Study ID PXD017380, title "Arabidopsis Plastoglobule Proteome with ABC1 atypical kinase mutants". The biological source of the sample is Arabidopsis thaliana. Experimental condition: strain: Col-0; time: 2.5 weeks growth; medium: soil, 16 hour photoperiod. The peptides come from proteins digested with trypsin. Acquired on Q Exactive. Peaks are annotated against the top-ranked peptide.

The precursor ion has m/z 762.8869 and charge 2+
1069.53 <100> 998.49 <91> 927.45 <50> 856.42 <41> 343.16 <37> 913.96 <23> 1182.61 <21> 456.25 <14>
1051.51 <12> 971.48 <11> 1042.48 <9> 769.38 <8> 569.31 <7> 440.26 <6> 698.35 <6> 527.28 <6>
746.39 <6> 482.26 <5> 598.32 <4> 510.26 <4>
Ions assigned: 440.26 (y4) | 569.31 (y5) | 698.35 (y6) | 769.38 (y7) | 856.42 (y8) | 927.45 (y9) | 998.49 (y10) | 1069.53 (y11) | 1182.61 (y12) | 456.25 (b4) | 527.28 (b5) | 598.32 (b6) | 1051.51 (y11-18) | 510.26 (b5-17)
Top candidate: DLNLAAASAEEVGHK
Probability correct: 99%
Mods: none
Molecular formula: C64H105N19O24
Bonds covered: 9 of 14
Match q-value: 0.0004
Residues the ladder does not order: D1-N3, V12-K15